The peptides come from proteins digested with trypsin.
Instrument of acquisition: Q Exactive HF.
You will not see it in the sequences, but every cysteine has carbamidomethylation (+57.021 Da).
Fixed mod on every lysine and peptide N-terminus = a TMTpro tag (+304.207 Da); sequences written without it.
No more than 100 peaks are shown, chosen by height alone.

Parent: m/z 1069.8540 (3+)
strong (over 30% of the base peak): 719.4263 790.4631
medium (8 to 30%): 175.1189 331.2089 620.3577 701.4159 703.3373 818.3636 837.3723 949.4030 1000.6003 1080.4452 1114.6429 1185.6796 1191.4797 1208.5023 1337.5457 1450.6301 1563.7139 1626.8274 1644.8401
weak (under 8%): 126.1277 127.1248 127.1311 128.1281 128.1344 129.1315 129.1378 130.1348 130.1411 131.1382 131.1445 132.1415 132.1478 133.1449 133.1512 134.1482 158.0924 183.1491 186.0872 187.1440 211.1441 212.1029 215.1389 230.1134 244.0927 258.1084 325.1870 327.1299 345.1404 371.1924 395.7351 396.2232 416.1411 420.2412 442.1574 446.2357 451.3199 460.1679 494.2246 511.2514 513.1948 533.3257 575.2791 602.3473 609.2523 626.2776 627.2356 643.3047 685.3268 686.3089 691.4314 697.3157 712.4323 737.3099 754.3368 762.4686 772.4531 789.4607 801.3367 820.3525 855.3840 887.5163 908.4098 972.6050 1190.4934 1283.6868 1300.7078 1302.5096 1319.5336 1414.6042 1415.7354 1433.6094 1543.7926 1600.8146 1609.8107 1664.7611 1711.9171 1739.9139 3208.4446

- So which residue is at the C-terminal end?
  R (arginine).

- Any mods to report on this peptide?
  No, nothing to report.

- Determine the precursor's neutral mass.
  It is 3206.540 Da, since (m/z − 1.00728) × 3 gives that value.

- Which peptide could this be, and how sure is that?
  DISVAPLNADDQTLLEQMMDQEDGVR
Reliability: confident

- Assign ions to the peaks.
  b5 (790.4631), b4 (719.4263), y11 (1337.5457), y12 (1450.6301), y3 (331.2089), y9 (1080.4452), y6 (703.3373), y8 (949.4030), y10 (1208.5023), b13-H2O (1626.8274), b7 (1000.6003), b9 (1185.6796), y7 (818.3636), b3 (620.3577), b13 (1644.8401), y1 (175.1189), b8 (1114.6429), y13 (1563.7139), b4-H2O (701.4159), y10-NH3 (1191.4797), PLN internal (325.1870), b1 (420.2412), b11 (1415.7354), PLNADD internal (626.2776), b2 (533.3257), PLNAD internal (511.2514), b10 (1300.7078), y11-H2O (1319.5336), y4 (446.2357), a4 (691.4314), y5 (575.2791), y14 (1664.7611), b3-H2O (602.3473), b6 (887.5163), APLN internal (396.2232), y6-NH3 (686.3089), reporter (132.1478), reporter (127.1248), reporter (128.1281), reporter (130.1348), reporter (129.1378), a5 (762.4686), reporter (128.1344), reporter (127.1311), reporter (126.1277), reporter (131.1382), reporter (130.1411), reporter (129.1315), reporter (132.1415), reporter (131.1445), reporter (133.1512), PL-CO internal (183.1491), reporter (133.1449), y12-NH3 (1433.6094), reporter (134.1482), QT-H2O internal (212.1029), DQT-H2O internal (327.1299), b14-H2O (1739.9139), b5-H2O (772.4531), y10-H2O (1190.4934), b12 (1543.7926), TL internal (215.1389), PL internal (211.1441), y1-NH3 (158.0924), y7-NH3 (801.3367), a7 (972.6050), NA internal (186.0872), DQ internal (244.0927), NADD internal (416.1411), EQ internal (258.1084), LEQ internal (371.1924), DDQT internal (460.1679), DQT internal (345.1404), y6-H2O (685.3268), TL-CO internal (187.1440), b10-NH3 (1283.6868), QT internal (230.1134)

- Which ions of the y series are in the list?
  y1, y3, y4, y5, y6, y7, y8, y9, y10, y11, y12, y13 and y14.

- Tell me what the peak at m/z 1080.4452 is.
  m/z 1080.4452 is due to y9, that is, the last 9 residues (MMDQEDGVR), charge 1+.

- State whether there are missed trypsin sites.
  Zero missed sites.

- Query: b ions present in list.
  b1, b2, b3, b4, b5, b6, b7, b8, b9, b10, b11, b12 and b13.